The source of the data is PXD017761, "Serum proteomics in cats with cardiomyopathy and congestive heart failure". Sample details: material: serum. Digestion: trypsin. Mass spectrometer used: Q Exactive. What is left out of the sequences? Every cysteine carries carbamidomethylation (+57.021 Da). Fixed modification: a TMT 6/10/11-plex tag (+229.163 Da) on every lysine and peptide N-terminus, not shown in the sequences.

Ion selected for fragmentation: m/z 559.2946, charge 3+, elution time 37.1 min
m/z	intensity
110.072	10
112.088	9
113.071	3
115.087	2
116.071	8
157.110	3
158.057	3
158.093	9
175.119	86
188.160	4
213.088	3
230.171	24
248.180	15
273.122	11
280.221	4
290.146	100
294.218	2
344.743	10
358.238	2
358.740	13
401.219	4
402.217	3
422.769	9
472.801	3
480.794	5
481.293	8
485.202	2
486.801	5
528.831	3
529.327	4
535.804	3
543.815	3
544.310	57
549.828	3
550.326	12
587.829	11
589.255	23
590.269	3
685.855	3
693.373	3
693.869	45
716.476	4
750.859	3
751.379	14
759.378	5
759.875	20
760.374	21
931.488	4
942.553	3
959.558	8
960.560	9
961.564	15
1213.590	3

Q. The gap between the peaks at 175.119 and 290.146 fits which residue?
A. Here the gap is 115.027, a match for aspartate (D) with its residue mass of 115.027.

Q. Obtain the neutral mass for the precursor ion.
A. Taking the proton mass 1.00728 off the m/z and then multiplying by 3 gives 1674.862 Da.

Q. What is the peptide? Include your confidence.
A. KEQQDSPDDR
How sure: very strong
Alternative assignments: none

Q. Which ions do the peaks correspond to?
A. y1 at 175.12; y2 at 290.15; y5 at 589.26; b1++ at 294.22; b2 at 716.48; b2++ at 358.74; b3++ at 422.77; b4++ at 486.80; b5++ at 544.31; b6++ at 587.83; b8++ at 693.87; b9++ at 751.38; y1-H2O at 157.11; y1-NH3 at 158.09; y2-NH3 at 273.12; y4-NH3 at 485.20; b5-NH3++ at 535.80; internal PD at 213.09; immonium R-NH3 at 112.09; intact tag at 230.17

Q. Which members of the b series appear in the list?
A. b1, b2, b3, b4, b5, b6, b8 and b9.

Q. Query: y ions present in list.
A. y1, y2 and y5.

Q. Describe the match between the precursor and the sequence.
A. With a calculated m/z of 559.2932, the error comes to +2.4 ppm.

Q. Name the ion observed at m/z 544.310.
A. m/z 544.310 is b5++: the first 5 residues (KEQQD), charge 2+.